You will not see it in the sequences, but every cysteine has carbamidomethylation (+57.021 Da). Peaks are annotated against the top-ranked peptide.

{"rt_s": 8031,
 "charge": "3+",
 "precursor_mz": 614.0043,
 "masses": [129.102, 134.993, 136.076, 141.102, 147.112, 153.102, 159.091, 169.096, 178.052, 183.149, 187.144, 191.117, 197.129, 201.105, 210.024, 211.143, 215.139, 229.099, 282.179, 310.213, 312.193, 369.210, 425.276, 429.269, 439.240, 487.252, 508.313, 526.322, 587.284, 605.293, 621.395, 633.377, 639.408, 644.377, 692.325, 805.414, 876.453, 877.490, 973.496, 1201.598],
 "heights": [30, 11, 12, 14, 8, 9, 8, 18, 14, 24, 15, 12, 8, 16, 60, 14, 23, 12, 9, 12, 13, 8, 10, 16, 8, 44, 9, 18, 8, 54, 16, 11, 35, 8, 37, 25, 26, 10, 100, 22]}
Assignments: y1-H2O at 129.102, PA-CO internal at 141.102, y1 at 147.112, PA internal at 169.096, PI-CO internal at 183.149, a2 at 187.144, b2-H2O at 197.129, PM-CO internal at 201.105, PI internal at 211.143, b2 at 215.139, PM internal at 229.099, PAL internal at 282.179, b3-H2O at 310.213, ITP internal at 312.193, PALS internal at 369.210, ITPI internal at 425.276, b4 at 429.269, y9^2 at 487.252, b5-H2O at 508.313, b5 at 526.322, y5-H2O at 587.284, y5 at 605.293, b6-H2O at 621.395, b6 at 639.408, y6 at 692.325, y7 at 805.414, y8 at 876.453, y9 at 973.496, y11 at 1201.598
First choice: LTITPIPMPALSPTMEK
Estimated confidence: 99%
Theoretical neutral mass: 1838.9886 Da | Explained intensity: 80% | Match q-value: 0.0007 | Specificity: one end was not made by the enzyme | Order not shown by the fragments: L1-T2, I3-T4, P7-M8, P13-E16

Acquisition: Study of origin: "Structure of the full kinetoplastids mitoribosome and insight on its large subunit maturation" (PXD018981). Species listed for the study: Leishmania tarentolae and Trypanosoma cruzi cruzi. Proteins precipitated in cold ammonium acetate/methanol, digested with trypsin, analysed by nanoLC-MS/MS on a Q Exactive Plus with EASY-nanoLC 1000, label-free. Proteolytic enzyme: trypsin.